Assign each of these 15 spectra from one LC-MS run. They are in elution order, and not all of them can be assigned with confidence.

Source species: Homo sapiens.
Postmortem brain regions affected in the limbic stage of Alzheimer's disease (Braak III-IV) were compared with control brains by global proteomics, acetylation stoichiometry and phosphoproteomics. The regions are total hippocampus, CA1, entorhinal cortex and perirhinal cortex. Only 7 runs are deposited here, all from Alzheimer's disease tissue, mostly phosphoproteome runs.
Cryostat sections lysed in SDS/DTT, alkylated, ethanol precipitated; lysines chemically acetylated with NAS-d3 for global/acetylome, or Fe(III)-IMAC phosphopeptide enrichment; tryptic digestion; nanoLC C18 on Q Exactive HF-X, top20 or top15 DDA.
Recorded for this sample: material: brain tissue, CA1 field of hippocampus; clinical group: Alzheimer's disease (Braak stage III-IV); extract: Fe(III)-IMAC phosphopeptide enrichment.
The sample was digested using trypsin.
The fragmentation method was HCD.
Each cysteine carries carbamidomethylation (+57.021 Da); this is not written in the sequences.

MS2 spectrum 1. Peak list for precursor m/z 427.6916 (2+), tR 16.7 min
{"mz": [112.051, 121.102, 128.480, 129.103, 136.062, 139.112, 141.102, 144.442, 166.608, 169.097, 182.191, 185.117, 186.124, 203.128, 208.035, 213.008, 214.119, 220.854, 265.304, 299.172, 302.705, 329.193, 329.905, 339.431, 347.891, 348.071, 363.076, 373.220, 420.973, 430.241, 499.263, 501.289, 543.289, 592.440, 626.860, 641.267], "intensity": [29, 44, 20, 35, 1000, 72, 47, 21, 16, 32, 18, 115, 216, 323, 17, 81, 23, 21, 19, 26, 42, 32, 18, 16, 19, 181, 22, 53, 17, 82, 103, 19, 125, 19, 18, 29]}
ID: NVTS[Phospho]PTR
Estimated confidence: low, 50%
Other candidates: NVT[Phospho]SPTR [very low, 35%]
Precursor neutral mass: 853.369 Da
Peak assignments under the best match: a2 186.124, y5-H3PO4 543.289, y3 373.220, y5 641.267, b2 214.119

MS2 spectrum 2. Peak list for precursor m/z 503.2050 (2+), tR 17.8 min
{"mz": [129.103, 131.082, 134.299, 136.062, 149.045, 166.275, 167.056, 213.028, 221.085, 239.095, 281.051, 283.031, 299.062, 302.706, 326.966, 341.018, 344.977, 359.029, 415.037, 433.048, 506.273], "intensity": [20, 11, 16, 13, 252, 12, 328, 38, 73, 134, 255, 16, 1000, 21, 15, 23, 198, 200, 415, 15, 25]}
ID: ASSSS[Phospho]PYAR
Estimated confidence: very low, 20%
Other candidates: ASSS[Phospho]SPYAR [very low, 15%]; ASS[Phospho]SSPYAR [very low, 10%]; AS[Phospho]SSSPYAR [very low, 10%]
Precursor neutral mass: 1004.395 Da
Peak assignments under the best match: y4 506.273, a2 131.082

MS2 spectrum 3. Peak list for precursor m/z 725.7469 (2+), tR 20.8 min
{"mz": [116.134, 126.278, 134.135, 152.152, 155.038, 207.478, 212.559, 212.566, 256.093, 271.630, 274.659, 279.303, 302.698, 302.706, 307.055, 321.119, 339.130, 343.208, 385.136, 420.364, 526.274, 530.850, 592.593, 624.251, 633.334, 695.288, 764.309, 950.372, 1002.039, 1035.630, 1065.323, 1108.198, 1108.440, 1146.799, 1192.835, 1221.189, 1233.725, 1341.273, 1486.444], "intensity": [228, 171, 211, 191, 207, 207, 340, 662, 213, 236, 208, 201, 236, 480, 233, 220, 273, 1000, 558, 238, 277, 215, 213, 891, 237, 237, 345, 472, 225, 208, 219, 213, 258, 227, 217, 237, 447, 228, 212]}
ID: EDGTGES[Phospho]AGGS[Phospho]PAR
Estimated confidence: high, 90%
Chemical formula: C49H81N17O30P2
Calculated mass: 1449.4810 Da
Error: -1.2 ppm
Matched intensity: 34%
Precursor neutral mass: 1449.479 Da
Order taken from the database: E1-S7, G9-S11, P12-R14
Peak assignments: y3 343.208, y6 624.251, b4-H2O 385.136, y10-H3PO4 950.372, y8-H3PO4 764.309, y6-H3PO4 526.274, y12-H3PO4 1108.440, y7 695.288

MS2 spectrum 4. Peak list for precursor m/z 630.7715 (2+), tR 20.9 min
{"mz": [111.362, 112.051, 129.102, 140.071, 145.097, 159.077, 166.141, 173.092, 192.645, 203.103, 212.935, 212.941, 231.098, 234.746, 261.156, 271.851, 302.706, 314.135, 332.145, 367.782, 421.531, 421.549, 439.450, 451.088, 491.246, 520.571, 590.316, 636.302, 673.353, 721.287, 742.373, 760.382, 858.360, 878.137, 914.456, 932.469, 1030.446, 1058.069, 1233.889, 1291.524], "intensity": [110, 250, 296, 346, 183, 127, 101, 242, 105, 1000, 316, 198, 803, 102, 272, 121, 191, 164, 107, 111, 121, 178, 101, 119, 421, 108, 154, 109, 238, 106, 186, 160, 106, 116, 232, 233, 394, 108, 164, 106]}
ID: TETAST[Phospho]VTENK
Estimated confidence: low, 55%
Other candidates: TETAS[Phospho]TVTENK [low, 40%]
Precursor neutral mass: 1259.528 Da
Peak assignments under the best match: a2 203.103, b2 231.098, y4 491.246, y9 1030.446, y1-H2O 129.102, y2 261.156, int. TA 173.092, y6-H3PO4 673.353, y9-H3PO4 932.469, int. TA-CO 145.097, b3-H2O 314.135, y7-H3PO4 760.382, y5 590.316, int. AS 159.077, b3 332.145, y7 858.360

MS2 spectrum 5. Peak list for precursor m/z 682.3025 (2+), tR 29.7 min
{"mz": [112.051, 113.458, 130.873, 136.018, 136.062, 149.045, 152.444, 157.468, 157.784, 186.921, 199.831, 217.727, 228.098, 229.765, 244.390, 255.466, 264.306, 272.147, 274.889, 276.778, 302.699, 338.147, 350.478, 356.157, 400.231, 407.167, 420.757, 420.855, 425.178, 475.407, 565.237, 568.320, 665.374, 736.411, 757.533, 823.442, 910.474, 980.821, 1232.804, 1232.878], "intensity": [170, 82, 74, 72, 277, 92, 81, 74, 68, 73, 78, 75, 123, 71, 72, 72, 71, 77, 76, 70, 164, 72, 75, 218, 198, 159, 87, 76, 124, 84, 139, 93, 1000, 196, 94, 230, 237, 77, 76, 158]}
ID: SS[Phospho]AQSSAPPAPGAR
Estimated confidence: low, 50%
Other candidates: S[Phospho]SAQSSAPPAPGAR [low, 45%]
Precursor neutral mass: 1362.590 Da
Peak assignments under the best match: y7 665.374, y10 910.474, y9 823.442, b4-H3PO4 356.157, y4 400.231, y8 736.411, b3-H3PO4 228.098, y6 568.320

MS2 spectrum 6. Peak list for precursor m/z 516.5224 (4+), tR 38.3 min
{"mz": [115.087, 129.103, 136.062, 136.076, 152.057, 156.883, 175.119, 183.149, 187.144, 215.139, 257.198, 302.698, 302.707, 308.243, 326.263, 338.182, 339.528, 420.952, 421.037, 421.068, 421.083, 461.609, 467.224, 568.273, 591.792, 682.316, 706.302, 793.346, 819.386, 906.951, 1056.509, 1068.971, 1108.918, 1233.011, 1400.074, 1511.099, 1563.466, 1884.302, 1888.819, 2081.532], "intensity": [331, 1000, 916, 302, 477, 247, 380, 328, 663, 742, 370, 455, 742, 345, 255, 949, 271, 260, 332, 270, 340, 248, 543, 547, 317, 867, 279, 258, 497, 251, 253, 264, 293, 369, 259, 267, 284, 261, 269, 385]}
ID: KKPTS[Phospho]PVKPIPQNTEYR
Estimated confidence: moderate, 80%
Other candidates: KKPT[Phospho]SPVKPIPQNTEYR [very low, 10%]
Precursor neutral mass: 2062.060 Da
Peak assignments under the best match: b2^2 129.103, y2 338.182, y5 682.316, y4 568.273, y3 467.224, y1 175.119, b2 257.198, immonium Y 136.076, y6-NH3 793.346

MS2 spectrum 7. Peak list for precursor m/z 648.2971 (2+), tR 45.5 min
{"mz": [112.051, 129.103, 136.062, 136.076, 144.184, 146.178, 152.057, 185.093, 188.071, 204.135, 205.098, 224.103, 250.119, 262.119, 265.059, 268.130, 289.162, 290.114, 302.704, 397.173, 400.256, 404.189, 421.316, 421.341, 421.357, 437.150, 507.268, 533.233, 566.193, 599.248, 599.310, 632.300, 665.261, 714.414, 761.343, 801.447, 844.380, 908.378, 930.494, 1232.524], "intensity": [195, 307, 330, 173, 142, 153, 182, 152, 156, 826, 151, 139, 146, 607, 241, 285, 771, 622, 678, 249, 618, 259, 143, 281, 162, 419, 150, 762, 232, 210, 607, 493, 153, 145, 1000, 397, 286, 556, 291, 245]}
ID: SPT[Phospho]ESVNTPVGK
Estimated confidence: low, 60%
Other candidates: S[Phospho]PTESVNTPVGK [low, 40%]
Precursor neutral mass: 1294.580 Da
Peak assignments under the best match: y2 204.135, y4 400.256, p-H3PO4^2 599.310, y8 801.447, y1-H2O 129.103, y9 930.494, b3-H3PO4 268.130, b4-H3PO4 397.173, b2 185.093, y10-H3PO4^2 507.268, y7 714.414

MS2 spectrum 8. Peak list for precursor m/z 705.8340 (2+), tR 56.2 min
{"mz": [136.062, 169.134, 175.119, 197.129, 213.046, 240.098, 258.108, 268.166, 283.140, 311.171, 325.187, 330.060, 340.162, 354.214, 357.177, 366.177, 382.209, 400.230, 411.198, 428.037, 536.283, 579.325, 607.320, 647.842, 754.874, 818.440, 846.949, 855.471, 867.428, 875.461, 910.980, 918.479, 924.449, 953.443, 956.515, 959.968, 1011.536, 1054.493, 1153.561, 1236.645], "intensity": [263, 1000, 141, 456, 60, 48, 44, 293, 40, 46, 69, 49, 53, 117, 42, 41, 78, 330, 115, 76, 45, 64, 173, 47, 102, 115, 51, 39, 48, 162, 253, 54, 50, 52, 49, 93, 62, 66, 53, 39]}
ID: QEVTGSSAVS[Phospho]PIR
Estimated confidence: low, 50%
Other candidates: QEVTGS[Phospho]SAVSPIR [very low, 20%]; QEVTGSS[Phospho]AVSPIR [very low, 20%]
Precursor neutral mass: 1409.653 Da
Peak assignments under the best match: y1 175.119, y10 1054.493, y11 1153.561, y9 953.443, y10-H3PO4 956.515, b2-H2O 240.098, b2 258.108, b3 357.177, y9-H3PO4 855.471

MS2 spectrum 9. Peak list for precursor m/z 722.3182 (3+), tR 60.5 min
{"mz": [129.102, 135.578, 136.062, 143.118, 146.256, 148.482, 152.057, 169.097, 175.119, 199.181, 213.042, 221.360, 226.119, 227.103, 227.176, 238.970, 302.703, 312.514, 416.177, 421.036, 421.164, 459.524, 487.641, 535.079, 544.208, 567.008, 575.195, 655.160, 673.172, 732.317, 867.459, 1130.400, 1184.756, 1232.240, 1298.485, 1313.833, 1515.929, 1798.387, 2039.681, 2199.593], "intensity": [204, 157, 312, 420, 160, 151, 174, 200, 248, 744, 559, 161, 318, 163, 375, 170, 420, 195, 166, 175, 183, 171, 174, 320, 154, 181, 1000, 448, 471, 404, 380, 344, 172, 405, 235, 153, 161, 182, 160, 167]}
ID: LIAGAESPQPASGSS[Phospho]PSEEDR
Estimated confidence: moderate, 70%
Other candidates: LIAGAESPQPASGS[Phospho]SPSEEDR [very low, 15%]; LIAGAESPQPAS[Phospho]GSSPSEEDR [very low, 5%]
Precursor neutral mass: 2163.933 Da
Peak assignments under the best match: a2 199.181, y6 732.317, b9 867.459, b2 227.176, y10 1130.400, y1 175.119, y12 1298.485

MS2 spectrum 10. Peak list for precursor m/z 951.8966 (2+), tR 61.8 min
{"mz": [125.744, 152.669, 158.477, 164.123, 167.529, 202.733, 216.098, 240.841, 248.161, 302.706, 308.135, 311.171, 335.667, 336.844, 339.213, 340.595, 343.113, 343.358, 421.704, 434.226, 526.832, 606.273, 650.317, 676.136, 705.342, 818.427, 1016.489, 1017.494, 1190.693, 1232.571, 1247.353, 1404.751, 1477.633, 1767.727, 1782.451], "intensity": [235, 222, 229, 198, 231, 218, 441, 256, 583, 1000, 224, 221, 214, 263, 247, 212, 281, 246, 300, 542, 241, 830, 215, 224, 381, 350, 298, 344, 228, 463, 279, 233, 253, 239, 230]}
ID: ISQSEDEES[Phospho]IVGDGETK
Estimated confidence: low, 40%
Other candidates: ISQS[Phospho]EDEESIVGDGETK [very low, 30%]; IS[Phospho]QSEDEESIVGDGETK [very low, 20%]
Precursor neutral mass: 1901.779 Da
Peak assignments under the best match: y6 606.273, y2 248.161, y4 434.226, y7 705.342, y8 818.427, y10-H3PO4+i 1017.494, y10-H3PO4 1016.489, b3-H2O 311.171

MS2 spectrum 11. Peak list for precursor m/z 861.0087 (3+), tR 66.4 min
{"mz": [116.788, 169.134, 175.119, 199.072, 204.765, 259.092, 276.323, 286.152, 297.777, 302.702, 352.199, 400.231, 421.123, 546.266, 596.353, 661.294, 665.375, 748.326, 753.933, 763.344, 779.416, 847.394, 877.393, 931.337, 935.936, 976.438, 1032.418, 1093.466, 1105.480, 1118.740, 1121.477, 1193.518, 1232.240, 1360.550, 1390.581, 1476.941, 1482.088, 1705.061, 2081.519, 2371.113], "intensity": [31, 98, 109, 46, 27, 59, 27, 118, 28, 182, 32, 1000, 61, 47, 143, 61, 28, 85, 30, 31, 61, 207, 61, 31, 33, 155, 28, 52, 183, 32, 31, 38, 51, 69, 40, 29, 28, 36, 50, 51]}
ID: REPYDSVEESS[Phospho]ESENS[Phospho]PVPQR
Estimated confidence: low, 50%
Other candidates: REPYDSVEES[Phospho]SESENS[Phospho]PVPQR [low, 45%]
Precursor neutral mass: 2580.004 Da
Peak assignments under the best match: y3 400.231, b7 847.394, b9 1105.480, b8 976.438, y5 596.353, b2 286.152, y1 175.119, b6 748.326, b5 661.294, y7-H3PO4 779.416, y7 877.393, int. EE 259.092, y9 1093.466, b4 546.266, b12-H3PO4 1390.581, y6 763.344, y6-H3PO4 665.375

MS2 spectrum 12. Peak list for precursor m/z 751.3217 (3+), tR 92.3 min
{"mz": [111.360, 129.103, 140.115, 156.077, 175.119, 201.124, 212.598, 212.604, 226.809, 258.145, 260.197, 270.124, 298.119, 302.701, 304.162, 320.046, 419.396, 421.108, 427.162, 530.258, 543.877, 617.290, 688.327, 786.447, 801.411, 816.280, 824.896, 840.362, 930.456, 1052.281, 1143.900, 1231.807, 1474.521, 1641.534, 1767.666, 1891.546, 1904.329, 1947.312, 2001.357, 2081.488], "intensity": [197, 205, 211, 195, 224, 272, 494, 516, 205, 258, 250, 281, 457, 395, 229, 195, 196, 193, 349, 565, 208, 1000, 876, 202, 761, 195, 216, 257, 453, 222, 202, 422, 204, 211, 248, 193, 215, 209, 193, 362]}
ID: QWEAGSAGAAS[Phospho]PEELASPEER
Estimated confidence: moderate, 65%
Other candidates: QWEAGS[Phospho]AGAASPEELASPEER [very low, 25%]
Precursor neutral mass: 2250.943 Da
Peak assignments under the best match: y5 617.290, y6 688.327, y7 801.411, y4 530.258, b2-NH3 298.119, y8 930.456, b3-NH3 427.162, b9-H2O 840.362, y2 304.162, y1 175.119

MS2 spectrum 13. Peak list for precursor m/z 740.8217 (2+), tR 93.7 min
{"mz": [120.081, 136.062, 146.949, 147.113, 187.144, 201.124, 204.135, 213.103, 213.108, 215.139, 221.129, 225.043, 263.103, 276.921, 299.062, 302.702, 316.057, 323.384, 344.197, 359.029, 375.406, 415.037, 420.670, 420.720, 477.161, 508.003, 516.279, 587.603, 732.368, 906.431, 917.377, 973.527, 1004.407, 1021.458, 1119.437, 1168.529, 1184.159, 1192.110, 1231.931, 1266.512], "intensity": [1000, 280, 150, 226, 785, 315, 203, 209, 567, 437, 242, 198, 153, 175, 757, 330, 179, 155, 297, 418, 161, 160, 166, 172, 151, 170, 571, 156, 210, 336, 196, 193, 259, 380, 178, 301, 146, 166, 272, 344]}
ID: LTFDSSFS[Phospho]PNTGK
Estimated confidence: very high, 98%
Chemical formula: C62H94N15O25P
Calculated mass: 1479.6283 Da
Error: +0.4 ppm
Matched intensity: 50%
Precursor neutral mass: 1479.629 Da
Order taken from the database: L1-T2, S6-S8, P9-T11
Peak assignments: immonium F 120.081, a2 187.144, y5 516.279, b2 215.139, y10-H3PO4 1021.458, y11 1266.512, y9-H3PO4 906.431, y11-H3PO4 1168.529, b3-H2O 344.197, y9 1004.407, y1 147.113, y7-H3PO4 732.368, y2 204.135, y8 917.377, y10 1119.437, int. FD 263.103

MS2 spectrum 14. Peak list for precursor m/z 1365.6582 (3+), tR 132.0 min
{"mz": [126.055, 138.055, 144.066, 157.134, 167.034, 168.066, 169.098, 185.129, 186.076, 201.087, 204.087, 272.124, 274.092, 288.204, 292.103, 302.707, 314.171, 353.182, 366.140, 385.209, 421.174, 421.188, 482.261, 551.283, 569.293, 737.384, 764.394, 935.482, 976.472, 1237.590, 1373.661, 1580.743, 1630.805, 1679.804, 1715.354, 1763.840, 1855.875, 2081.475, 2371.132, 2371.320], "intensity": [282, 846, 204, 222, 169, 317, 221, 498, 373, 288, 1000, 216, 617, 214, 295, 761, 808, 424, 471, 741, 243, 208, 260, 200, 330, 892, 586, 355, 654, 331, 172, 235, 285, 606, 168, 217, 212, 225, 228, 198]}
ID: LAEAPSPAPTPSPTPVEDLGPQTSTSPGRLS[Phospho]PDFAEELR
Estimated confidence: low, 40%
Other candidates: LAEAPSPAPTPSPTPVEDLGPQTSTS[Phospho]PGRLSPDFAEELR [very low, 25%]; LAEAPSPAPTPSPT[Phospho]PVEDLGPQTSTSPGRLSPDFAEELR [very low, 10%]; LAEAPSPAPTPSPTPVEDLGPQTS[Phospho]TSPGRLSPDFAEELR [very low, 5%]
Precursor neutral mass: 4093.953 Da
Peak assignments under the best match: b8 737.384, b3 314.171, b4 385.209, y8 976.472, y31^2 1679.804, y6 764.394, b2 185.129, int. APSP 353.182, b10 935.482, b6 569.293, int. AE 201.087, y31-H3PO4^2 1630.805, b5 482.261, y29^2 1580.743, a2 157.134, int. AP 169.098, y33^2 1763.840, int. AEA 272.124, y2 288.204, y35^2 1855.875, b6-H2O 551.283

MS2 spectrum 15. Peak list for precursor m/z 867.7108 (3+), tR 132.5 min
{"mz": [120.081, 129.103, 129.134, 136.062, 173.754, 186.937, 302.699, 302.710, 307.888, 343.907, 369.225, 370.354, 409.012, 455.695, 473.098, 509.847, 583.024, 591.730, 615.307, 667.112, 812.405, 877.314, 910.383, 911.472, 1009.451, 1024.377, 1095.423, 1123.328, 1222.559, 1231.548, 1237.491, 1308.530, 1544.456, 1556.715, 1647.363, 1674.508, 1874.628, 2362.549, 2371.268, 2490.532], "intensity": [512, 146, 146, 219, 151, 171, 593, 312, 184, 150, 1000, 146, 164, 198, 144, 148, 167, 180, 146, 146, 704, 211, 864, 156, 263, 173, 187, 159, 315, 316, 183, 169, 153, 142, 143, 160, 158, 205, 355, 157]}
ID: SHSFDMGDFAAAAAGGVVPGGYS[Phospho]PPR
Estimated confidence: high, 90%
Chemical formula: C111H162N31O38PS
Calculated mass: 2600.1155 Da
Error: -1.9 ppm
Matched intensity: 48%
Precursor neutral mass: 2600.111 Da
Order taken from the database: S1-D8, G15-V17, P19-S23, P24-R26
Peak assignments: y3 369.225, y8 910.383, y8-H3PO4 812.405, immonium F 120.081, y12 1222.559, y9 1009.451, b8 877.314, y8^2 455.695, b10 1095.423, b12 1237.491, b9 1024.377, b13 1308.530, y9-H3PO4 911.472